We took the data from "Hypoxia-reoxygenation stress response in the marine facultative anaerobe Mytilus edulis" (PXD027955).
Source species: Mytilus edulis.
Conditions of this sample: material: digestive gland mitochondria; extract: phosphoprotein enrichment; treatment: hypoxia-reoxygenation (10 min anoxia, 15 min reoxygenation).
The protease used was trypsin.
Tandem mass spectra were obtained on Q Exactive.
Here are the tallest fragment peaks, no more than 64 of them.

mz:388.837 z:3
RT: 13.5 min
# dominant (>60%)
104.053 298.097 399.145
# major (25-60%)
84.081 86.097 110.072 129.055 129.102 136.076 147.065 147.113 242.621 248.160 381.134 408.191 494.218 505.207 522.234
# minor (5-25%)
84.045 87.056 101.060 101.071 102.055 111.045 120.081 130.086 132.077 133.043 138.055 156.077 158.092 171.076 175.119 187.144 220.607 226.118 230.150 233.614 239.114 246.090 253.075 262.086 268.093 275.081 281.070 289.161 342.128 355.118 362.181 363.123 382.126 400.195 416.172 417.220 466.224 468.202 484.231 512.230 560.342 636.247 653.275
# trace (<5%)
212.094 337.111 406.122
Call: C(cam)HTIMNC(cam)TK, almost certain
Formula: C45H77N15O15S3
Theoretical neutral mass: 1163.4886 Da
Explained intensity: 66%
Cleavages seen: 7 of 8
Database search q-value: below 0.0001
From protein: Succinate dehydrogenase [ubiquinone] iron-sulfur subunit, mitochondrial (MEDL_6091, A0A8S3QA39)
Measured neutral mass: 1163.489 Da
Order not shown by the fragments: C1-H2
Ion assignments:
ion	m/z
b(2)	298.097
immonium M	104.053
b(3)	399.145
b(3)-H2O	381.134
y(4)	522.234
immonium L/I	86.097
immonium K-NH3	84.081
y(1)-H2O	129.102
y(3)	408.191
y(1)	147.113
immonium H	110.072
y(4)-NH3	505.207
b(4)-H2O	494.218
y(2)	248.160
y(5)	653.275
b(4)	512.230
y(1)-NH3	130.086
internal NC(cam)	275.081
y(5)-NH3	636.247
immonium N	87.056
y(2)-H2O	230.150
a(1)	133.043
internal MN	246.090
a(4)	484.231
internal HT	239.114
internal C(cam)T	262.086
internal MNC(cam)	406.122